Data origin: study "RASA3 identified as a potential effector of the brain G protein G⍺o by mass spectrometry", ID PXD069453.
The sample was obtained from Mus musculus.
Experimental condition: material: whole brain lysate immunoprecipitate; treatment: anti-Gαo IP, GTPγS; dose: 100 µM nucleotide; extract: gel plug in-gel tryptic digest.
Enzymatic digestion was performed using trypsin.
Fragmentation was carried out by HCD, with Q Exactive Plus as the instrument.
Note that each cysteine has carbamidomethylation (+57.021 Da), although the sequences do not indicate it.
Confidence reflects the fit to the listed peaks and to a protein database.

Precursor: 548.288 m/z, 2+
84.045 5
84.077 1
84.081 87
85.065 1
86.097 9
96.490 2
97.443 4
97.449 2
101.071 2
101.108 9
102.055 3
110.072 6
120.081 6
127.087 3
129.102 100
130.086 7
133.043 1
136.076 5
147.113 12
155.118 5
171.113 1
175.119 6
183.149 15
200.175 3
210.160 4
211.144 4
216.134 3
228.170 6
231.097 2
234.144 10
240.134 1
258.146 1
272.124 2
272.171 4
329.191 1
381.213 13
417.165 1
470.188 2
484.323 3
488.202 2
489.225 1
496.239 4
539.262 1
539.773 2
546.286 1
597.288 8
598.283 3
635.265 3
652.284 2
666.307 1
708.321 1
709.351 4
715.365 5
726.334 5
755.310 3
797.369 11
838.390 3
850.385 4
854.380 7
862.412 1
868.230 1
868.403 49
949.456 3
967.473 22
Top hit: KVAAETDFSK
Conf.: near certain
Chemical formula: C48H78N12O17
Matched intensity: 77%
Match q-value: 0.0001
Protein's organism: Mus musculus
Neutral mass: 1094.561 Da
Interpreted peaks: 84.045 (E-H2O immonium), 84.081 (K-NH3 immonium), 101.108 (a1), 102.055 (E immonium), 120.081 (F immonium), 129.102 (y1-H2O), 130.086 (y1-NH3), 147.113 (y1), 200.175 (a2), 210.160 (b2-H2O), 211.144 (b2-NH3), 216.134 (y2-H2O), 228.170 (b2), 234.144 (y2), 272.124 (internal AAE), 381.213 (y3), 417.165 (internal AETD), 496.239 (y4), 539.773 (parent-NH3^2), 597.288 (y5), 708.321 (y6-H2O), 715.365 (b7), 726.334 (y6), 797.369 (y7), 868.403 (y8), 949.456 (b9), 967.473 (y9)